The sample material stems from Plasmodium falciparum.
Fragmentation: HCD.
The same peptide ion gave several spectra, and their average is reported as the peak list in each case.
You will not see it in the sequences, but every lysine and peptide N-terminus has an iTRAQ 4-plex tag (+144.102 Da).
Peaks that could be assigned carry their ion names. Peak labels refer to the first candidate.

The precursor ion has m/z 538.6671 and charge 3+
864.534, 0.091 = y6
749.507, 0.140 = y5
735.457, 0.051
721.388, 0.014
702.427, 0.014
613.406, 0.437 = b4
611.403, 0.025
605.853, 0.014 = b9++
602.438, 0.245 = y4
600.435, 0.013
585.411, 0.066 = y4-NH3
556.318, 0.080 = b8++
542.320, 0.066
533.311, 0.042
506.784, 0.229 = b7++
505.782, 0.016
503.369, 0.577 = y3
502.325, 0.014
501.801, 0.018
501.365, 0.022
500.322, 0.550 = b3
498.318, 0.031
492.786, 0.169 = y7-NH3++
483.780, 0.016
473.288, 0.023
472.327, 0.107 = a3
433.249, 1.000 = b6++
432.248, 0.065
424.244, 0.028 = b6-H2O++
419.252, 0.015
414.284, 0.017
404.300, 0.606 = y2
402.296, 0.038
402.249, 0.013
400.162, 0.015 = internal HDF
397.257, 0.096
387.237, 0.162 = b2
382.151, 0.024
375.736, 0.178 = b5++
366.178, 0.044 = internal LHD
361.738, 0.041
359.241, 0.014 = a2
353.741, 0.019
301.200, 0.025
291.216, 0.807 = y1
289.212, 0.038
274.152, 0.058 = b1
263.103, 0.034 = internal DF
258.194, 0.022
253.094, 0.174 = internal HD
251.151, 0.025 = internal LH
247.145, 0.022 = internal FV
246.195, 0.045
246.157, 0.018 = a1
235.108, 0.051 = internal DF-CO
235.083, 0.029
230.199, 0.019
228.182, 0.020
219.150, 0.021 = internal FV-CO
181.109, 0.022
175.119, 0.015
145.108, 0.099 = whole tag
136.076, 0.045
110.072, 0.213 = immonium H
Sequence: ELLLHDFVVIK, 99%
PTMs: only the fixed ones | Chemical formula: C72[13C]6H128N16[15N]2O18 | Calculated mass: 1612.9796 Da | Residues whose order the peaks leave open: none